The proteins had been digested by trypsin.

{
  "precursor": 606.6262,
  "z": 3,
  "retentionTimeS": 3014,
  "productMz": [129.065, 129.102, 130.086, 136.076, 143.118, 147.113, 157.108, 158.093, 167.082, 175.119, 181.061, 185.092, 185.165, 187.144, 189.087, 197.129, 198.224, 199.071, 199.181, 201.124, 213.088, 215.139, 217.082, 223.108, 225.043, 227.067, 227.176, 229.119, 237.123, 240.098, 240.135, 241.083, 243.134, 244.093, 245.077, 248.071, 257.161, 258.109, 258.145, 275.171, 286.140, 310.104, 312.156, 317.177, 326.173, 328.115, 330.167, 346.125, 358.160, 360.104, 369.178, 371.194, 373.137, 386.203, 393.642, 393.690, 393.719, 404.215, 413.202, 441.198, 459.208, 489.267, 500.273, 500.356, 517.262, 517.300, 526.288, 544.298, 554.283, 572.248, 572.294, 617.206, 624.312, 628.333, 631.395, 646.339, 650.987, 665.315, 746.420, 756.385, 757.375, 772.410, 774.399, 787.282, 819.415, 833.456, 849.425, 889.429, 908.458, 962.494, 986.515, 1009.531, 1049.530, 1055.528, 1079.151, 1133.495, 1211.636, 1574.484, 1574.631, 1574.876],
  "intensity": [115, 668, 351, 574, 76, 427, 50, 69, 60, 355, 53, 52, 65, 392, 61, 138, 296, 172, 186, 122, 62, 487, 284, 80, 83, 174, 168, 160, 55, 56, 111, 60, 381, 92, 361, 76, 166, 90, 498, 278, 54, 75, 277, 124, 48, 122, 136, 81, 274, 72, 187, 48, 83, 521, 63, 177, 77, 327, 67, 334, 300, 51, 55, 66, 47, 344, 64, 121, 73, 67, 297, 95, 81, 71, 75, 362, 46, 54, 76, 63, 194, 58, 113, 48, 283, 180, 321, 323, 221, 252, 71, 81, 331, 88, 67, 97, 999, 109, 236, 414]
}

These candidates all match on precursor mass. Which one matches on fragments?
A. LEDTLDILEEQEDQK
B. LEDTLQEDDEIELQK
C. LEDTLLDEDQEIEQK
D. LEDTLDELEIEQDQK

Option C: LEDTLLDEDQEIEQK.

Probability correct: 99%
Annotated peaks:
y1-H2O 129.102
y1-NH3 130.086
y1 147.113
a2 215.139
b2 243.134
y2-H2O 257.161
y2-NH3 258.145
y2 275.171
int EDT-H2O 328.115
a3 330.167
int EDT 346.125
b3 358.160
int DED 360.104
int QEI 371.194
int EDQ 373.137
y3-H2O 386.203
y3 404.215
b4-H2O 441.198
b4 459.208
y4-NH3 500.273
y4 517.300
a5 544.298
b5-H2O 554.283
b5 572.294
y5-H2O 628.333
y5 646.339
y6-H2O 756.385
y6-NH3 757.375
y6 774.399
y7 889.429
y9 1133.495